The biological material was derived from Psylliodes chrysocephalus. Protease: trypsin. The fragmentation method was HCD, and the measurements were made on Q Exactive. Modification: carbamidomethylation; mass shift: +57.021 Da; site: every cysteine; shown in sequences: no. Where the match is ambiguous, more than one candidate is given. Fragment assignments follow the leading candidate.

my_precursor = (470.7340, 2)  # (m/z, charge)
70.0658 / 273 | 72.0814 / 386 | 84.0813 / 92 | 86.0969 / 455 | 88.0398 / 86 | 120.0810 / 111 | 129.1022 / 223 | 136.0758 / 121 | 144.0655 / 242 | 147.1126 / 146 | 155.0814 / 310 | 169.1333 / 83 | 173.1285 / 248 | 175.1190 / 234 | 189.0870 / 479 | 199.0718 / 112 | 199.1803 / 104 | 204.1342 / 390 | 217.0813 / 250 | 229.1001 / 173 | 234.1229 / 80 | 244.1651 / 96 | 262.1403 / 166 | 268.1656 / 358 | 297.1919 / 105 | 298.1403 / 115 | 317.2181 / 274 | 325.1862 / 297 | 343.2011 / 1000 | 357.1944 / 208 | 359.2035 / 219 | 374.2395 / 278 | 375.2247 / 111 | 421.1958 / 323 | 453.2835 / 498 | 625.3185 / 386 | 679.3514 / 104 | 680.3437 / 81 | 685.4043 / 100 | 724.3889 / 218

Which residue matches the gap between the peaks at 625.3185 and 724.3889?
A residue mass of 99.0684, that of valine (V), matches the observed gap of 99.0704.

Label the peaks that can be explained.
y1 +K at 147.1126, y2 +D at 262.1403, y3 +L at 375.2247, y5 +SY at 625.3185, y6 +V at 724.3889, b2 +DT at 217.0813, y1-H2O at 129.1022, b2-H2O at 199.0718, b3-H2O at 298.1403, a1 at 88.0398, a2 at 189.0870, imm V at 72.0814, imm K-NH3 at 84.0813, imm L/I at 86.0969, imm Y at 136.0758

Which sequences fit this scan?
#1 DTVSYLDK, almost certain, 99%

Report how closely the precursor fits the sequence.
Compared with the calculated m/z (470.7347), the error amounts to -1.6 ppm.

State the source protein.
Adenylosuccinate synthetase (PSYICH_LOCUS11060, A0A9P0CX26), residues 225 to 232.

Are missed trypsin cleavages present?
No, none.